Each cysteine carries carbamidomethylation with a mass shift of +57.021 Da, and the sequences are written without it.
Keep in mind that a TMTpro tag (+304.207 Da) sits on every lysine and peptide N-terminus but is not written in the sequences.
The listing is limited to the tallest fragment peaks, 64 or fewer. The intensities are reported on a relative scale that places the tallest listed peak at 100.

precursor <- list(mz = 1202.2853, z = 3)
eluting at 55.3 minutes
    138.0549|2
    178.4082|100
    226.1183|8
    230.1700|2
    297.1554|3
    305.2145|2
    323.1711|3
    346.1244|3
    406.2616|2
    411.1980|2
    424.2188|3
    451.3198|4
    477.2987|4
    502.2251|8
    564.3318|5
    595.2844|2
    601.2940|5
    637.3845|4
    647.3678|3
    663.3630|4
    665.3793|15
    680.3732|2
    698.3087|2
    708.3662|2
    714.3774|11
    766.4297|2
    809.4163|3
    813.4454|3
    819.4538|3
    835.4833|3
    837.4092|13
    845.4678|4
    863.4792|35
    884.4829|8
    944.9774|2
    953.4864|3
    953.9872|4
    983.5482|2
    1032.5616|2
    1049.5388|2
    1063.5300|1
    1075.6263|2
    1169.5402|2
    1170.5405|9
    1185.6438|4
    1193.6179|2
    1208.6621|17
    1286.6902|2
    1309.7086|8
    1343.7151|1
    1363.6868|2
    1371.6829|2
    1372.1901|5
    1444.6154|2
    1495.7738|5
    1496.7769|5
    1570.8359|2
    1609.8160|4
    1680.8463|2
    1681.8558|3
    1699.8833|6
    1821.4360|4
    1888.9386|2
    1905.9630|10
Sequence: TASTPTPPQTGGGLEPQANGETPQVAVIVRPDD - 0.99
Modifications: only the fixed ones
Elemental formula: C148[13C]7H251N41[15N]2O55
Calculated mass: 3603.8341 Da
Precursor mass error: -0.0 ppm
Intensity explained: 57%
Cleavages seen: 22 of 32
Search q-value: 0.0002
From protein: Eukaryotic translation initiation factor 4 gamma 1 (EIF4G1, Q04637)
Precursor neutral mass: 3603.834 Da
Specificity: one end was not made by the enzyme
Residues the ladder does not order: P5-T6, P7-Q9, G12-L14, P16-Q17, G20-E21, P23-Q24, P31-D33
Fragment annotation:
    138.0549|2 "unknown"
    178.4082|100 "unknown"
    226.1183|8 "internal-PQ"
    230.1700|2 "unknown"
    297.1554|3 "internal-PQA"
    305.2145|2 "whole tag"
    323.1711|3 "internal-PPQ"
    346.1244|3 "y3"
    406.2616|2 "b1"
    411.1980|2 "internal-PQAN"
    424.2188|3 "internal-TPPQ"
    451.3198|4 "unknown"
    477.2987|4 "b2"
    502.2251|8 "y4"
    564.3318|5 "b3"
    595.2844|2 "unknown"
    601.2940|5 "y5"
    637.3845|4 "a4"
    647.3678|3 "b4-H2O"
    663.3630|4 "unknown"
    665.3793|15 "b4"
    680.3732|2 "unknown"
    698.3087|2 "unknown"
    708.3662|2 "unknown"
    714.3774|11 "y6"
    766.4297|2 "unknown"
    809.4163|3 "unknown"
    813.4454|3 "y7"
    819.4538|3 "unknown"
    835.4833|3 "a6"
    837.4092|13 "unknown"
    845.4678|4 "b6-H2O"
    863.4792|35 "b6"
    884.4829|8 "y8"
    944.9774|2 "y18-NH3^2"
    953.4864|3 "y18^2"
    953.9872|4 "y18^2 iso1"
    983.5482|2 "y9"
    1032.5616|2 "unknown"
    1049.5388|2 "unknown"
    1063.5300|1 "unknown"
    1075.6263|2 "unknown"
    1169.5402|2 "unknown"
    1170.5405|9 "unknown"
    1185.6438|4 "b9"
    1193.6179|2 "unknown"
    1208.6621|17 "y11"
    1286.6902|2 "b10"
    1309.7086|8 "y12"
    1343.7151|1 "b11"
    1363.6868|2 "unknown"
    1371.6829|2 "y27^2"
    1372.1901|5 "y27^2 iso1"
    1444.6154|2 "unknown"
    1495.7738|5 "y14"
    1496.7769|5 "y14 iso1"
    1570.8359|2 "b14"
    1609.8160|4 "y15"
    1680.8463|2 "y16"
    1681.8558|3 "b15-H2O"
    1699.8833|6 "b15"
    1821.4360|4 "unknown"
    1888.9386|2 "y18-NH3"
    1905.9630|10 "y18"

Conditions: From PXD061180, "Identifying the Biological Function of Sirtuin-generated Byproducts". The sample analysed here came from Homo sapiens. Recorded for this sample: strain: HCT116; material: cell lysate; extract: soluble fraction after 48-58 °C heat gradient; multiplexed treatments: water control, O-acetyl-ADP-ribose, ADP-ribose, nicotinamide, NAD, AMP (1 mM each). Proteolysis was carried out with trypsin. Instrument and fragmentation method: Orbitrap Fusion Lumos, HCD.